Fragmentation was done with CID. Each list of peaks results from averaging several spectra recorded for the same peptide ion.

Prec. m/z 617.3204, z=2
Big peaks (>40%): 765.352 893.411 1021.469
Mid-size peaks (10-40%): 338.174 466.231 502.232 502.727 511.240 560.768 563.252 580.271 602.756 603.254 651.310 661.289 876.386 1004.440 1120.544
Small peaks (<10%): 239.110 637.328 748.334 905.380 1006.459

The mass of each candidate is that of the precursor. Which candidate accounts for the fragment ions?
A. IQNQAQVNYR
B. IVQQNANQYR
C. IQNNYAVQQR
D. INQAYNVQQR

Candidate B, IVQQNANQYR.

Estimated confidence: almost certain
Peaks accounted for: [(338.17, "y2"), (466.23, "y3"), (502.73, "y8-NH3++"), (511.24, "y8++"), (560.77, "y9++"), (563.25, "y4-NH3"), (580.27, "y4"), (637.33, "b6-NH3"), (651.31, "y5"), (748.33, "y6-NH3"), (765.35, "y6"), (876.39, "y7-NH3"), (893.41, "y7"), (1004.44, "y8-NH3"), (1021.47, "y8"), (1120.54, "y9")]